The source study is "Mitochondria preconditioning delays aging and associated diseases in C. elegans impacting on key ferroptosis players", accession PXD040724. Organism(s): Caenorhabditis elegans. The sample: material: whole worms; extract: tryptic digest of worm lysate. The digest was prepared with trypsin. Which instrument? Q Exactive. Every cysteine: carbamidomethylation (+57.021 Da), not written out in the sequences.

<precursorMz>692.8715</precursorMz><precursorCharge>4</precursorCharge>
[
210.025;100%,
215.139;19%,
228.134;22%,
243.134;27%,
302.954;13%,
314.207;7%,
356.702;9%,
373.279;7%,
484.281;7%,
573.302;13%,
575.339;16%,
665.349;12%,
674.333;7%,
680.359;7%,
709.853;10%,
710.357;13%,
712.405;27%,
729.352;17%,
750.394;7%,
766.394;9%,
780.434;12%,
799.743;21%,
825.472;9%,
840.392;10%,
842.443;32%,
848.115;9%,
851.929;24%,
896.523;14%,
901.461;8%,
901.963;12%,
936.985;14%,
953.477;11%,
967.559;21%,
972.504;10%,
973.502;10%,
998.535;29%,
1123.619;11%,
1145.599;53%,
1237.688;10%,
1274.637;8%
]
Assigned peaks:
y3	373.28
y5	575.34
y6	712.41
y6^2+	356.70
y7	825.47
y8	896.52
y9	967.56
y9^2+	484.28
y12	1237.69
y22^3+	780.43
b2	228.13
b6	680.36
b7	840.39
b8	953.48
b12^2+	674.33
b13^2+	709.85
b14^2+	766.39
b16^2+	851.93
b17^2+	901.46
b18^2+	936.99
b19^2+	972.50
b13^2+ 13C	710.36
b17^2+ 13C	901.96
First choice: INMAHLCIVASHAINGVAALHSDLLK (very strong, 99%)
Modifications: only the fixed ones; Calculated monoisotopic mass: 2767.4626 Da; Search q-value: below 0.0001; Protein match: Alpha-1,4 glucan phosphorylase (pygl-1, Q9N5U1); Neutral mass: 2767.457 Da; Stretches of unproven order: I1-N2, M3-A4, H5-L6, V9-H12, N15-G16, S22-D23, L24-K26